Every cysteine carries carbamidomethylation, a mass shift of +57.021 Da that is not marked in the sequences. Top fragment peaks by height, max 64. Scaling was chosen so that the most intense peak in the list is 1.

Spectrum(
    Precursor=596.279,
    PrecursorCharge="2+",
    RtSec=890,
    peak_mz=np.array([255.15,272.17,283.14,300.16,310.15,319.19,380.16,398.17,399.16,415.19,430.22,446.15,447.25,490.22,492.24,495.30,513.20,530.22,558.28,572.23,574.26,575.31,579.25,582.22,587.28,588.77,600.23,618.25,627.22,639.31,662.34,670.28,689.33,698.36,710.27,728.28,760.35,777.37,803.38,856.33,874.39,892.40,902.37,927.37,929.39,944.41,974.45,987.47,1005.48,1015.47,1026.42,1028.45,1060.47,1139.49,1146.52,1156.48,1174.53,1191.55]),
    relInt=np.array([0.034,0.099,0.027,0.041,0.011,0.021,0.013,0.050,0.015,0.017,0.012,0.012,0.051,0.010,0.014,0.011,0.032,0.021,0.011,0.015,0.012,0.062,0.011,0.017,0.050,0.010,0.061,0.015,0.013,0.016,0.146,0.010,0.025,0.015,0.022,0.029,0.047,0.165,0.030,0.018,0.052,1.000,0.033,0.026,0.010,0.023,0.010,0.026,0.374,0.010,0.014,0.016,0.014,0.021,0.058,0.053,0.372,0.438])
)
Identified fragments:
m/z 319.19: y3 +ATK
m/z 447.25: y4 +Q
m/z 575.31: y5 +Q
m/z 662.34: y6 +S
m/z 777.37: y7 +D
m/z 892.40: y8 +D
m/z 1005.48: y9 +L
m/z 300.16: b2 +WL
m/z 415.19: b3 +D
m/z 530.22: b4 +D
m/z 944.41: b8
m/z 430.22: y4-NH3
m/z 558.28: y5-NH3
m/z 760.35: y7-NH3
m/z 874.39: y8-H2O
m/z 987.47: y9-H2O
m/z 728.28: b6-NH3
m/z 856.33: b7-NH3
m/z 927.37: b8-NH3
m/z 1028.45: b9-NH3
m/z 272.17: a2
m/z 587.28: parent-H2O++
m/z 1191.55: parent
m/z 446.15: DDSQ internal
Assignment: WLDDSQQATK [99%]
Mods: none
Chemical formula: C51H78N14O19
Calculated mass: 1190.5568 Da
Matched intensity: 72%
Cleavages seen: 8 of 9
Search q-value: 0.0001
Measured neutral mass: 1190.543 Da

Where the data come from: This sample is of Periconia digitata origin. Experimental condition: strain: Y3 (CNCM I-4278); material: mycelium. The proteins had been digested by trypsin. Run on timsTOF Pro.